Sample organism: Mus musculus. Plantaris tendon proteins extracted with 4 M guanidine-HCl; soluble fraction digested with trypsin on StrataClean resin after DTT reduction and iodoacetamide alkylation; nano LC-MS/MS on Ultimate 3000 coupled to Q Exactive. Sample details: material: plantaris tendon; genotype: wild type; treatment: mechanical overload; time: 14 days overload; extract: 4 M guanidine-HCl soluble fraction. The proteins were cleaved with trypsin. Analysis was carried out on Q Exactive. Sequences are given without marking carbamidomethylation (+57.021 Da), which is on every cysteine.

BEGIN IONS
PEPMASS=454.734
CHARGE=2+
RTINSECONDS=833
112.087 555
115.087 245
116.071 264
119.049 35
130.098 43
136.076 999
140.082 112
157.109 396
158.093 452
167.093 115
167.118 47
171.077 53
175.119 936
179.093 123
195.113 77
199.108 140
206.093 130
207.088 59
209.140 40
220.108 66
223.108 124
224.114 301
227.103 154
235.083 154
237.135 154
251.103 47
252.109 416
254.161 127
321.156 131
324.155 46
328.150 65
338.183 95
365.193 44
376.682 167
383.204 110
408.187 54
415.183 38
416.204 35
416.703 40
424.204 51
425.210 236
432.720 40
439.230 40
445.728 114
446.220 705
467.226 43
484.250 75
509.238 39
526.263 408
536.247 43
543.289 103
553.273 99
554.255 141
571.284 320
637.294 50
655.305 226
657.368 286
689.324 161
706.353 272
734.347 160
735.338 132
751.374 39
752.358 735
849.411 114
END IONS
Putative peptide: RPETSYR - 99%
Mods: none | Calculated mass: 907.4512 Da | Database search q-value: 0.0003 | Protein match: Tenascin (Tnc, Q80YX1) | Organism: Mus musculus | Neutral mass: 907.453 Da | Residues whose order the peaks leave open: none
Interpreted peaks: 112.087 imm. R-NH3, 136.076 imm. Y, 157.109 y(1)-H2O, 158.093 y(1)-NH3, 175.119 y(1), 199.108 int. PE-CO, 223.108 int. SY-CO, 227.103 int. PE, 237.135 b(2)-NH3, 251.103 int. SY, 254.161 b(2), 321.156 y(2)-NH3, 328.150 int. PET, 338.183 y(2), 365.193 b(3)-H2O, 376.682 y(6)++, 383.204 b(3), 408.187 y(3)-NH3, 415.183 int. PETS, 425.210 y(3), 445.728 p-H2O++, 446.220 p-NH3++, 467.226 b(4)-NH3, 484.250 b(4), 509.238 y(4)-NH3, 526.263 y(4), 543.289 a(5), 553.273 b(5)-H2O, 554.255 b(5)-NH3, 571.284 b(5), 637.294 y(5)-H2O, 655.305 y(5), 706.353 a(6), 734.347 b(6), 735.338 y(6)-NH3, 752.358 y(6)